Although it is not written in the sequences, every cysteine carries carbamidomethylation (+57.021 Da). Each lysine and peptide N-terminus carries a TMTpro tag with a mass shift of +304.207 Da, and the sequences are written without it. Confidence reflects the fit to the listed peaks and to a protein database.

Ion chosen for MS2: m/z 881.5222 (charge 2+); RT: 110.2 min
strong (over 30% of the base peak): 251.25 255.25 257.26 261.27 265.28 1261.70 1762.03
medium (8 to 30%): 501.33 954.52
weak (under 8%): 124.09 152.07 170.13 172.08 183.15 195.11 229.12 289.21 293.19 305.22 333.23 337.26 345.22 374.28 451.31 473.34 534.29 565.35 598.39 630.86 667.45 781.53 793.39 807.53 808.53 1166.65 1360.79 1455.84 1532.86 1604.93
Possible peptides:
1. PVPPLPEYGGK	0.99
Modified residues: only the fixed ones; Molecular formula: C71[13C]14H134N14[15N]4O21; Calculated mass: 1761.0322 Da; Cleavages seen: 6 of 10; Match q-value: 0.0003; Order taken from the database: P4-L5, P6-Y8
Peak identities:
451.31: y(1)
565.35: y(3)
954.52: y(6)
1261.70: y(9)
1360.79: y(10)
501.33: b(2)
598.39: b(3)
808.53: b(5)
374.28: a(1)
473.34: a(2)
1762.03: parent
305.22: whole tag

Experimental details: Sample organism: Cricetulus griseus. Experimental condition: run type: fraction series; strain: CHO-K1 GS; material: cells; extract: tryptic peptides, high pH reversed-phase fraction; fraction: fraction 3. Digestion was done with trypsin. The spectra were recorded on timsTOF Pro.